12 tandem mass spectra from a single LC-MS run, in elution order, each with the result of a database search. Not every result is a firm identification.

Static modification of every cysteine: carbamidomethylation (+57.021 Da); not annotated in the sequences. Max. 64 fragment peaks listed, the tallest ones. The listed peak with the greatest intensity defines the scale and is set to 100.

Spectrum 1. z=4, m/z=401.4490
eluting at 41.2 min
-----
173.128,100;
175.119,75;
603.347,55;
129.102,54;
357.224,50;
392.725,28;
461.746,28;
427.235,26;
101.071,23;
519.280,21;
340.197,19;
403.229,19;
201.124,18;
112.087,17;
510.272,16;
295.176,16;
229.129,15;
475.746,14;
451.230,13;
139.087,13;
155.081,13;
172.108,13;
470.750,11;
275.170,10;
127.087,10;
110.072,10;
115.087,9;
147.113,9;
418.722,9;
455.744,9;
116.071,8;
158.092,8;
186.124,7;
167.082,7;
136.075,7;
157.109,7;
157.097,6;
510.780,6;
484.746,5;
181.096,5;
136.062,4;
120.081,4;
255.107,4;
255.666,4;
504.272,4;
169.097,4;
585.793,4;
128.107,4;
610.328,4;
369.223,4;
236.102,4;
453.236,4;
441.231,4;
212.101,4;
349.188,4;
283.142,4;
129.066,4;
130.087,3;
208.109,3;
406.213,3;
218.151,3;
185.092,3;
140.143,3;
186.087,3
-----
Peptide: KGPGQPSS[+79.9663]PQRLDR, strong, 95%
Formula: C63H108N23O24P
Error: -0.4 ppm
Explained intensity: 33%
Protein: CD2 antigen cytoplasmic tail-binding protein 2 (CD2BP2, O95400)
What each peak is: imm(Q) (101.071); imm(R-NH3) (112.087); y1-H2O (157.109); y1-NH3 (158.092); b2-NH3 (169.097); y1 (175.119); b2 (186.124); int. GPG (212.101); int. PGQ (283.142); b4 (340.197); y6(2+) (392.725); y3 (403.229); y7-H3PO4(2+) (427.235); b5-NH3 (451.230); y8-H3PO4(2+) (470.750); y9-H3PO4(2+) (519.280); int. PQRLD (610.328)

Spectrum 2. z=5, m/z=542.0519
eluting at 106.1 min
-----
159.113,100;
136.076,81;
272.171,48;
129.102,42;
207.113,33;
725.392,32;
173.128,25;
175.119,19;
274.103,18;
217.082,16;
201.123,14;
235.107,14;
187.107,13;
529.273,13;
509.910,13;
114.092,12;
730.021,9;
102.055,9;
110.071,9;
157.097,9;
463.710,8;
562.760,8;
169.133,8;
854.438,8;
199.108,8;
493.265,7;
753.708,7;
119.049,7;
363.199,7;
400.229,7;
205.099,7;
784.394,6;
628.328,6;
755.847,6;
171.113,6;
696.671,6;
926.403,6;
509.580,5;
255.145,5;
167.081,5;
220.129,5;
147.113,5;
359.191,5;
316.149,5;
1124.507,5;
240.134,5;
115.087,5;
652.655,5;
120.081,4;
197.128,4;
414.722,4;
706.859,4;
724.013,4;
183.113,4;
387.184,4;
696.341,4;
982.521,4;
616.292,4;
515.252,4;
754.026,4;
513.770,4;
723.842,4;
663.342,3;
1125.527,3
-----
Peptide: SVYATMGDHENRS[+79.9663]PVKEPVEQPR, weak, 50%; SVYAT[+79.9663]MGDHENRSPVKEPVEQPR, very weak, 25%; SVY[+79.9663]ATMGDHENRSPVKEPVEQPR, very weak, 10%
Protein: Msx2-interacting protein (SPEN, Q96T58)
What each peak is (best match): imm(E) (102.055); imm(H) (110.071); imm(Y) (136.076); a2 (159.113); int. PV-CO (169.133); y1 (175.119); b2 (187.107); int. PV (197.128); int. YA-CO (207.113); int. YA (235.107); y2-NH3 (255.145); y2 (272.171); y6(2+) (363.199); y3 (400.229); y4 (529.273); y6 (725.392); y7 (854.438); y8 (982.521)

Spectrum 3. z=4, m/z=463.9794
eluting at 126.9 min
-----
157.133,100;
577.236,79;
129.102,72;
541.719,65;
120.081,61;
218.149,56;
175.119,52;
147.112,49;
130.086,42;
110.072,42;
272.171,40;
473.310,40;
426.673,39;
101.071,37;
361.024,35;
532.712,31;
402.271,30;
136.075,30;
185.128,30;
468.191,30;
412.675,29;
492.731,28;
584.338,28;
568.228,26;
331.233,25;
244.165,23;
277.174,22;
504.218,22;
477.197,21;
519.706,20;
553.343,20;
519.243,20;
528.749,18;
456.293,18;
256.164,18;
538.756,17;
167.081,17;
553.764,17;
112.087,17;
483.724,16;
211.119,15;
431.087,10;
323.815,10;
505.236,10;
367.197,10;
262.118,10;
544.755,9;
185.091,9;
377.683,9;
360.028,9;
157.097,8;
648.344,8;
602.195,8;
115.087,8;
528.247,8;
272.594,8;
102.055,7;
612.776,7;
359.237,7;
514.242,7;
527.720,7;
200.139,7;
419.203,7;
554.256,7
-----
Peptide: YRS[+79.9663]DIHTEAVQAALAK, very strong, 98%
Formula: C77H126N23O28P
Error: +0.3 ppm
Explained intensity: 63%
Protein: Disco-interacting protein 2 homolog B (DIP2B, Q9P265)
What each peak is: imm(Q) (101.071); imm(E) (102.055); imm(H) (110.072); imm(R-NH3) (112.087); y1-H2O (129.102); y1-NH3 (130.086); imm(Y) (136.075); y1 (147.112); int. AL-CO (157.133); int. AL (185.128); y2-H2O (200.139); y2 (218.149); int. AAL (256.164); y3 (331.233); b6-H3PO4(2+) (377.683); y4 (402.271); b6(2+) (426.673); b7-H2O(2+) (468.191); y5 (473.310); b7(2+) (477.197); b8-H3PO4(2+) (492.731); b4-H3PO4 (504.218); b9-H3PO4(2+) (528.247); b8-H2O(2+) (532.712); b8(2+) (541.719); b9-H2O(2+) (568.228); b9(2+) (577.236); y6-NH3 (584.338); b4 (602.195)

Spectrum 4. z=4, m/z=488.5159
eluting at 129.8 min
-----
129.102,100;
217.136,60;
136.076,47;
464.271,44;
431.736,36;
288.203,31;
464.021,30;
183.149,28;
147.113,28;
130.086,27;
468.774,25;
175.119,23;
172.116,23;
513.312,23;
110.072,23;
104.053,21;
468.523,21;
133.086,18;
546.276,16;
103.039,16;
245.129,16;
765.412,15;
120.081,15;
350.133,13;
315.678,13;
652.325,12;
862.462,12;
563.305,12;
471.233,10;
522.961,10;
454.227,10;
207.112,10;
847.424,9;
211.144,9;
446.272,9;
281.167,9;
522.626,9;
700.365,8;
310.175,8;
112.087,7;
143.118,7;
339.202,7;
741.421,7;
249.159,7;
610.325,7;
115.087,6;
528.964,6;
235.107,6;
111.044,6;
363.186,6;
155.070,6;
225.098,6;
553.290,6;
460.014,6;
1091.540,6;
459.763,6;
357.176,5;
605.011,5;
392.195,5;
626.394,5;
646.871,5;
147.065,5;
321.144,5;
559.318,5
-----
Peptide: RFTRS[+79.9663]LLRPGQAAELR, strong, 85%
Formula: C81H140N29O25P
Error: +1.6 ppm
Explained intensity: 20%
Protein: Dedicator of cytokinesis protein 10 (DOCK10, Q96BY6)
What each peak is: imm(R-NH3) (112.087); imm(F) (120.081); y1 (175.119); b4(2+) (281.167); y2 (288.203); b5-H3PO4(2+) (315.678); precursor-H3PO4(4+) (464.021); precursor-H3PO4(4+) isotope (464.271); y5 (559.318); y12-H3PO4(2+) (646.871); y13-NH3(2+) (765.412)

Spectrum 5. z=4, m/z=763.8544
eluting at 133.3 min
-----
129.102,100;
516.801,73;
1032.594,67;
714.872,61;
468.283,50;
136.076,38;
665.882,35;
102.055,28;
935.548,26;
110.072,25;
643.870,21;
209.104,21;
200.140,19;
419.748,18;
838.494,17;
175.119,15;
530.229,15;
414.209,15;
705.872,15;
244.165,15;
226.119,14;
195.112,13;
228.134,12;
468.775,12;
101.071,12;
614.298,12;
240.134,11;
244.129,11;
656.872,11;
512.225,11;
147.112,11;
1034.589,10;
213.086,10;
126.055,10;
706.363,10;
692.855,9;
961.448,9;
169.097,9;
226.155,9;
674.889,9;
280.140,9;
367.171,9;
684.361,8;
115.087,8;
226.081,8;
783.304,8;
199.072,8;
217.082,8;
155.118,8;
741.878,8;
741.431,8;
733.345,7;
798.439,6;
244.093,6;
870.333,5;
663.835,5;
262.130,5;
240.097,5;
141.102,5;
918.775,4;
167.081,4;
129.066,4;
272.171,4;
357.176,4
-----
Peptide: HAASYSSDS[+79.9663]ENQGSYSGVIPPPPGRGQVK, very weak, 20%; HAASYS[+79.9663]SDSENQGSYSGVIPPPPGRGQVK, very weak, 20%; HAASYSS[+79.9663]DSENQGSYSGVIPPPPGRGQVK, very weak, 20%; HAASYSSDSENQGSY[+79.9663]SGVIPPPPGRGQVK, very weak, 10%
What each peak is (best match): imm(Q) (101.071); imm(E) (102.055); imm(H) (110.072); y1-H2O (129.102); imm(Y) (136.076); y1 (147.112); b2 (209.104); int. SGV-H2O (226.119); int. SGV (244.129); b3-H2O (262.130); b3 (280.140); b4 (367.171); y8(2+) (419.748); y9(2+) (468.283); b5-H2O (512.225); y10(2+) (516.801); b5 (530.229); y7 (741.431); y8 (838.494); y9 (935.548); y10 (1032.594)

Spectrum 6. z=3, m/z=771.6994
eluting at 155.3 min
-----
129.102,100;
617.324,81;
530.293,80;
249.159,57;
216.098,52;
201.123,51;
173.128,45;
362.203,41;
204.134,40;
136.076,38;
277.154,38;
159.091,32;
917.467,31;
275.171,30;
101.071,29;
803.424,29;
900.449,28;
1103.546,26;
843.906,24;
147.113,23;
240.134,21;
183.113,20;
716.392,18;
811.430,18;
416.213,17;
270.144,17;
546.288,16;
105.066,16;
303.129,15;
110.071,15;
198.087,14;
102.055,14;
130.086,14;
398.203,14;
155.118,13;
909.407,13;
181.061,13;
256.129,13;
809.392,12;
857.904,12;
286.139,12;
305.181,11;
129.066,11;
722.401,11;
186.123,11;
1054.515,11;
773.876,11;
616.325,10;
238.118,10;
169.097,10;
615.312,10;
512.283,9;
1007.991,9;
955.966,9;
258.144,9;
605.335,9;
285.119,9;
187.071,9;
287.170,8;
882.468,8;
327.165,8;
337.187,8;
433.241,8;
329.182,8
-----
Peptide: LSSQIS[+79.9663]AGEEKWNSVSPASAGK, very strong, 99%
Formula: C95H154N27O38P
Error: +3.4 ppm
Explained intensity: 74%
Protein: Protein LYRIC (MTDH, Q86UE4)
What each peak is: imm(Q) (101.071); imm(E) (102.055); int. AG (129.066); y1-H2O (129.102); y1-NH3 (130.086); y1 (147.113); imm(W) (159.091); int. PA (169.097); a2 (173.128); b2-H2O (183.113); y2-H2O (186.123); int. GE (187.071); int. SQ-H2O (198.087); b2 (201.123); y2 (204.134); int. SQ (216.098); int. SPA-H2O (238.118); int. SPA (256.129); y3-NH3 (258.144); b3-H2O (270.144); y3 (275.171); int. SSQ-H2O (285.119); int. SSQ (303.129); int. PASA (327.165); int. SQI (329.182); y4 (362.203); b4-H2O (398.203); b4 (416.213); y5 (433.241); y6-H2O (512.283); y6 (530.293); y12(2+) (616.325); y7 (617.324); y8 (716.392); y15(2+) (773.876); y9 (803.424); y16(2+) (809.392); y17-H3PO4(2+) (843.906); y10-NH3 (900.449); y10 (917.467); y20-H3PO4(2+) (1007.991); y11 (1103.546)

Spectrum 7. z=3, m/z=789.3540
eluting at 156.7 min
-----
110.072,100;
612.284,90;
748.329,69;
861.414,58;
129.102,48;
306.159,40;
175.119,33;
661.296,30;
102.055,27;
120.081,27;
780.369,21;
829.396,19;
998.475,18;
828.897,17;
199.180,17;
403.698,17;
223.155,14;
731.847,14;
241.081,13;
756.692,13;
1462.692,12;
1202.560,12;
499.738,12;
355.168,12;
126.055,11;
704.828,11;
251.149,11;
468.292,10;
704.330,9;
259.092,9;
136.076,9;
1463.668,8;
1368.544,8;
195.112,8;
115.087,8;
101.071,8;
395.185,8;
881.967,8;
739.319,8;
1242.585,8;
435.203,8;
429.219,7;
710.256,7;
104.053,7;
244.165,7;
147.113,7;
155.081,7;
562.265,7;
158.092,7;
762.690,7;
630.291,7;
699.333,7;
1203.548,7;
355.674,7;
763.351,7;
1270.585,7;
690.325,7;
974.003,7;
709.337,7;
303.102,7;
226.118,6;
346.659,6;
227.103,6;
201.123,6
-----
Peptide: GNTRNS[+79.9663]PPPYGFHLSPEEMR, very strong, 98%
Formula: C99H149N30O34PS
Error: +3.8 ppm
Explained intensity: 76%
Protein: Rhomboid-related protein 4 (RHBDD1, Q8TEB9)
What each peak is: imm(E) (102.055); imm(M) (104.053); imm(H) (110.072); imm(F) (120.081); imm(Y) (136.076); y1-NH3 (158.092); y1 (175.119); int. PP (195.112); int. LS (201.123); int. HL-CO (223.155); int. PE (227.103); int. EE-H2O (241.081); int. HL (251.149); int. EE (259.092); y2 (306.159); b7-H3PO4(2+) (355.168); b8-H3PO4(2+) (403.698); b4 (429.219); y3 (435.203); y8(2+) (499.738); b11-H3PO4(2+) (562.265); b6-H3PO4 (612.284); y5 (661.296); b13-H3PO4(2+) (704.330); b13-H3PO4(2+) isotope (704.828); b7-H3PO4 (709.337); b6 (710.256); y12(2+) (731.847); y6 (748.329); precursor-H3PO4(3+) (756.692); y13(2+) (780.369); y14(2+) (828.897); y14(2+) isotope (829.396); y7 (861.414); y8 (998.475); y10 (1202.560); b12-H3PO4 (1270.585); y12 (1462.692)

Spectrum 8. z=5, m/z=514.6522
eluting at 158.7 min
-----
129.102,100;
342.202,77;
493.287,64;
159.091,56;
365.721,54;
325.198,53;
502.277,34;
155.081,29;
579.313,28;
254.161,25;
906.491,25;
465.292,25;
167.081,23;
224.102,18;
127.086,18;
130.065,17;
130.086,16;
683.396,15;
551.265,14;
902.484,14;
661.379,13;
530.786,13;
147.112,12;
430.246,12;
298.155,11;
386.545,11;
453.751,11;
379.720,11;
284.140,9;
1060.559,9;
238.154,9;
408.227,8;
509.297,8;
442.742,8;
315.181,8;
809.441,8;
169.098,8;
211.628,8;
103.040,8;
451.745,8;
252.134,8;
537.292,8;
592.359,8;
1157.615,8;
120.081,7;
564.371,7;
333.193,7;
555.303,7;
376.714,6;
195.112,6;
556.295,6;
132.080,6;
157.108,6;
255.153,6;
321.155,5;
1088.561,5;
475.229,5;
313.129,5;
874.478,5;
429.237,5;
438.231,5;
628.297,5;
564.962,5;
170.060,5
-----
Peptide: RPAPAVS[+79.9663]PGSWKPGPPGS[+79.9663]PRPWK, very strong, 98%
Formula: C112H171N33O33P2
Error: +2.1 ppm
Explained intensity: 76%
Protein: Chromosome alignment-maintaining phosphoprotein 1 (CHAMP1, Q96JM3)
What each peak is: int. PG-CO (127.086); y1-H2O (129.102); y1-NH3 (130.086); y1 (147.112); int. PG (155.081); imm(W) (159.091); int. PA (169.098); int. PP (195.112); b4(2+) (211.628); int. PGP (252.134); b2 (254.161); y6(3+) (284.140); y2-H2O (315.181); b3 (325.198); y2 (333.193); y5(2+) (342.202); y6-H3PO4(2+) (376.714); b8-H3PO4(2+) (379.720); b9-H3PO4(2+) (408.227); y3 (430.246); b10-H3PO4(2+) (451.745); y8-H3PO4(2+) (453.751); a5 (465.292); b5 (493.287); y9-H3PO4(2+) (502.277); y10-H3PO4(2+) (530.786); int. PRPW (537.292); y9(2+) (551.265); y11-H3PO4(2+) (579.313); b6 (592.359); y11(2+) (628.297); b7-H3PO4 (661.379); y5 (683.396); y7-H3PO4 (809.441); b10-H3PO4 (902.484); y8-H3PO4 (906.491); y10-H3PO4 (1060.559); b11-H3PO4 (1088.561); y11-H3PO4 (1157.615)

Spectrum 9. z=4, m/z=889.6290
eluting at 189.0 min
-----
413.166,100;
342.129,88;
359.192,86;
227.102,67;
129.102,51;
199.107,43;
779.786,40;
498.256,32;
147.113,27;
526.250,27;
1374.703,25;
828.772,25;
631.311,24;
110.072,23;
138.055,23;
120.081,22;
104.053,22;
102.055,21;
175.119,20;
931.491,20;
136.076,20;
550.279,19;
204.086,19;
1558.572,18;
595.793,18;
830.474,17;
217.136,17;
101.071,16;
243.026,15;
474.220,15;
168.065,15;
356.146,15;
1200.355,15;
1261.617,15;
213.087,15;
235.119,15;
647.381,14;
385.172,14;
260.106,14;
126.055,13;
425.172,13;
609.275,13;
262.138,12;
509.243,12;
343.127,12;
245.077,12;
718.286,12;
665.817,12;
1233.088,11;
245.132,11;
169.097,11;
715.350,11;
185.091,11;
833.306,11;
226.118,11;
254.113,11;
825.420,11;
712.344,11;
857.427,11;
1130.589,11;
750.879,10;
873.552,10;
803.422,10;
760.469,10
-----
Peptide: MLPHAPGVQMQAIPEDAIPEES[+79.9663]GDEDEDDPDK, strong, 90%
Formula: C145H224N37O61PS2
Error: +3.6 ppm
Explained intensity: 57%
Protein: Histone deacetylase 1 (HDAC1, Q13547)
What each peak is: imm(Q) (101.071); imm(E) (102.055); imm(M) (104.053); imm(H) (110.072); y1-H2O (129.102); y1 (147.113); a2 (217.136); int. APG (226.118); b2 (245.132); y2 (262.138); int. PED (342.129); int. PEE (356.146); y3 (359.192); int. PEDA (413.166); y4 (474.220); int. PEDAI (526.250); b5 (550.279); b11(2+) (595.793); b12(2+) (631.311); y6 (718.286); y14-H3PO4(2+) (779.786); b8 (803.422); y14(2+) (828.772); y7 (833.306); b9 (931.491); b12 (1261.617); b13 (1374.703); y14-H3PO4 (1558.572)

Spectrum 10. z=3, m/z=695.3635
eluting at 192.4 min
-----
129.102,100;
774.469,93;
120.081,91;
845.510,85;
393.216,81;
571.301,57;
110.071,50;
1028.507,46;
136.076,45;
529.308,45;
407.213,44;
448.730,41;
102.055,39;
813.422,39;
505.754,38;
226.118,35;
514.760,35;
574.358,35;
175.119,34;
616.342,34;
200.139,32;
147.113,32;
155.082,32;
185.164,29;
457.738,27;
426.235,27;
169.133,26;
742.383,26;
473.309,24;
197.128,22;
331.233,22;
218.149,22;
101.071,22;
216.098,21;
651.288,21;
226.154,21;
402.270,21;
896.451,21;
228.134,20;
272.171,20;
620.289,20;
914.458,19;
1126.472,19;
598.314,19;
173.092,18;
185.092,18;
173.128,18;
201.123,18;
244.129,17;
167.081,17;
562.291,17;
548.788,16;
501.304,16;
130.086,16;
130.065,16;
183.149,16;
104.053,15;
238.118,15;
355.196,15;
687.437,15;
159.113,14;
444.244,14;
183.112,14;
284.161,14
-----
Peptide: RSATLSGS[+79.9663]ATNLASLTAALAK, strong, 90%; RSATLS[+79.9663]GSATNLASLTAALAK, very weak, 5%
Formula: C84H151N26O33P
Error: +0.6 ppm
Explained intensity: 55%
Protein: Kinesin-like protein KIF13B (KIF13B, Q9NQT8)
What each peak is (best match): y1-H2O (129.102); y1-NH3 (130.086); y1 (147.113); int. AT-H2O (155.082); int. AT (173.092); y2-H2O (200.139); y2-NH3 (201.123); int. TN (216.098); y2 (218.149); int. TAA-H2O (226.118); int. NL (228.134); int. TAA (244.129); y3 (331.233); y4 (402.270); b9-H3PO4(2+) (407.213); b10-H3PO4(2+) (457.738); y5 (473.309); b11-H3PO4(2+) (514.760); b5 (529.308); b12-H3PO4(2+) (571.301); y6 (574.358); b6 (616.342); b12(2+) (620.289); y7 (687.437); b8-H3PO4 (742.383); y8 (774.469); b9-H3PO4 (813.422); y9 (845.510); b10-H3PO4 (914.458); b11-H3PO4 (1028.507); b11 (1126.472)

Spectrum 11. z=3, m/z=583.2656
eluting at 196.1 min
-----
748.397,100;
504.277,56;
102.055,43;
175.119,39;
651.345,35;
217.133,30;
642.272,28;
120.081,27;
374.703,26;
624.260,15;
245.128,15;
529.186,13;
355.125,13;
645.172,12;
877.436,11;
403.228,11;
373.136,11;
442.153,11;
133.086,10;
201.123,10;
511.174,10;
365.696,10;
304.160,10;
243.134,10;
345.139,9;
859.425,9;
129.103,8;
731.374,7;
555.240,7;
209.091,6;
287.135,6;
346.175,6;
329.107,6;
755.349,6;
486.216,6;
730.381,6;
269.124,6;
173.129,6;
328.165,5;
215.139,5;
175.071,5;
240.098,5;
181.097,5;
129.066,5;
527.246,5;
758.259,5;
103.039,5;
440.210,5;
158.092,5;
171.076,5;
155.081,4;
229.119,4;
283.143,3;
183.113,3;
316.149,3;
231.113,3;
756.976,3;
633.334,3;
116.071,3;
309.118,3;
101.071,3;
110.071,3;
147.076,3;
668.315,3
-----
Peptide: SSS[+79.9663]TSDILEPFTVER, weak, 45%; SSST[+79.9663]SDILEPFTVER, very weak, 25%; SSSTS[+79.9663]DILEPFTVER, very weak, 25%
Protein: Ral GTPase-activating protein subunit alpha-1 (RALGAPA1, Q6GYQ0)
What each peak is (best match): imm(E) (102.055); imm(F) (120.081); a2 (147.076); y1-NH3 (158.092); int. TV-CO (173.129); b2 (175.071); y1 (175.119); int. TV-H2O (183.113); int. TV (201.123); int. LE-CO (215.139); int. PF-CO (217.133); int. DI (229.119); int. LE (243.134); int. PF (245.128); y2-NH3 (287.135); y2 (304.160); int. SDI (316.149); int. PFT-H2O (328.165); b4-H3PO4 (345.139); int. PFT (346.175); y6-H2O(2+) (365.696); y6(2+) (374.703); y3 (403.228); y4 (504.277); y5-H2O (633.334); b6 (645.172); y5 (651.345); y6-H2O (730.381); y6-NH3 (731.374); y6 (748.397); b7 (758.259); y7-H2O (859.425); y7 (877.436)

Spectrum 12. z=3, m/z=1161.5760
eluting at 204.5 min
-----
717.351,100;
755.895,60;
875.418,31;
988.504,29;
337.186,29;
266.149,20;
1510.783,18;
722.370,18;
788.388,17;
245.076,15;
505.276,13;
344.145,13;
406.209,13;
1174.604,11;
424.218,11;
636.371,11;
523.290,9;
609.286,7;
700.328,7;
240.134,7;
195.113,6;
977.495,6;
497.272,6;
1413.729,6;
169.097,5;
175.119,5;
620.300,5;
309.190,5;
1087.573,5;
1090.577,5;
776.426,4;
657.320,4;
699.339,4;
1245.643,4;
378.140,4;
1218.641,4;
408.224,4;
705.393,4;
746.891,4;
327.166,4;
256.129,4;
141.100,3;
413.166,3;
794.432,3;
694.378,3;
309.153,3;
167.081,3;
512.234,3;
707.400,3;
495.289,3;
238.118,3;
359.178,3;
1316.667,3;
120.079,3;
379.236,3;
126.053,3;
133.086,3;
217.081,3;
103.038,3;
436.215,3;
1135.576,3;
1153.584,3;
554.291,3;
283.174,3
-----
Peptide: DEVVS[+79.9663]PLPSALQGPSGSLSAPPAASVISAPPSSSSR, strong, 90%; DEVVSPLPS[+79.9663]ALQGPSGSLSAPPAASVISAPPSSSSR, very weak, 5%
Formula: C146H241N40O56P
Error: +2.4 ppm
Explained intensity: 83%
Protein: 7SK snRNA methylphosphate capping enzyme (MEPCE, Q7L2J0)
What each peak is (best match): int. AP-CO (141.100); int. AP (169.097); y1 (175.119); int. PP (195.113); a2 (217.081); int. PSA-H2O (238.118); int. PAA (240.134); b2 (245.076); int. PSA (256.129); int. APP (266.149); int. PAAS (327.166); int. APPA (337.186); b3 (344.145); y7(2+) (359.178); int. S[+79.9663]PL (378.140); int. PPAAS (424.218); y4 (436.215); int. PSALQ (497.272); b5-H3PO4 (512.234); int. PPAASV (523.290); int. PSALQG (554.291); b6-H3PO4 (609.286); y6 (620.300); y7-H2O (699.339); y7-NH3 (700.328); y7 (717.351); b7-H3PO4 (722.370); y16-H2O(2+) (746.891); y16(2+) (755.895); y8 (788.388); y9 (875.418); b10-H3PO4 (977.495); y10 (988.504); y11 (1087.573); b11-H3PO4 (1090.577); y12 (1174.604); b12-H3PO4 (1218.641); y13 (1245.643); y14 (1316.667); y15 (1413.729); y16 (1510.783)

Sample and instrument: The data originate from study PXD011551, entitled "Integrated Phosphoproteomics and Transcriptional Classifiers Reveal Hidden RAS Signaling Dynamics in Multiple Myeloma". Species: Homo sapiens. Cleavage enzyme: trypsin. The fragmentation method was HCD, and the measurements were made on Q Exactive Plus.